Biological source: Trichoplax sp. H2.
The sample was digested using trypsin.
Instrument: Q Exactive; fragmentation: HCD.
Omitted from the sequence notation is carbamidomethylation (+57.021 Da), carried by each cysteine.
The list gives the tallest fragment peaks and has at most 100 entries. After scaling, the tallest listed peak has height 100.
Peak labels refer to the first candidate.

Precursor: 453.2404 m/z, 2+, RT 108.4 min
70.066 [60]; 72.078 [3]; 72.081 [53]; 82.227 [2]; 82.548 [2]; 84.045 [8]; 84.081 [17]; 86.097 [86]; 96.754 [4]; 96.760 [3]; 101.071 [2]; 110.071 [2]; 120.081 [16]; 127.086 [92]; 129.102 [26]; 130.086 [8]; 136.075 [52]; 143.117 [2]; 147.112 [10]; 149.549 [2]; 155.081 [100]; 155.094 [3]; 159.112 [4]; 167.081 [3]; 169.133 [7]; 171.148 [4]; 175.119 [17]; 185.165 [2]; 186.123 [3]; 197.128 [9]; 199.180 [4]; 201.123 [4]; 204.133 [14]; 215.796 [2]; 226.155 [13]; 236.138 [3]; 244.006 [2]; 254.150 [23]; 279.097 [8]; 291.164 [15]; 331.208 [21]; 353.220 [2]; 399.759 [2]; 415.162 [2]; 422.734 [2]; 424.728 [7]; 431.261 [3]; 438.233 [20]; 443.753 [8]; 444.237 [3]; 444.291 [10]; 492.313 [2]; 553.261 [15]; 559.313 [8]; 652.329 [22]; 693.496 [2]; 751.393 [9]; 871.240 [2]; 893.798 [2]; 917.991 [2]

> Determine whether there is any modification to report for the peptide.
The answer is no.

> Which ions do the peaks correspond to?
- 147.112: y1
- 204.133: y2
- 291.164: y3
- 438.233: y4
- 553.261: y5
- 652.329: y6
- 751.393: y7
- 424.728: y8^2
- 155.081: b2
- 254.150: b3
- 353.220: b4
- 129.102: y1-H2O
- 130.086: y1-NH3
- 186.123: y2-H2O
- 236.138: b3-H2O
- 127.086: a2
- 226.155: a3
- 444.237: parent-H2O^2
- 169.133: int(PV-CO)
- 197.128: int(PV)
- 70.066: Imm-P
- 72.081: Imm-V
- 84.081: Imm-K-NH3
- 120.081: Imm-F

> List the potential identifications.
GPVVDFSGK (0.99)

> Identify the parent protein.
GST C-terminal domain-containing protein (TRIADDRAFT_25481, B3RX27, Trichoplax adhaerens), residues 295 to 303.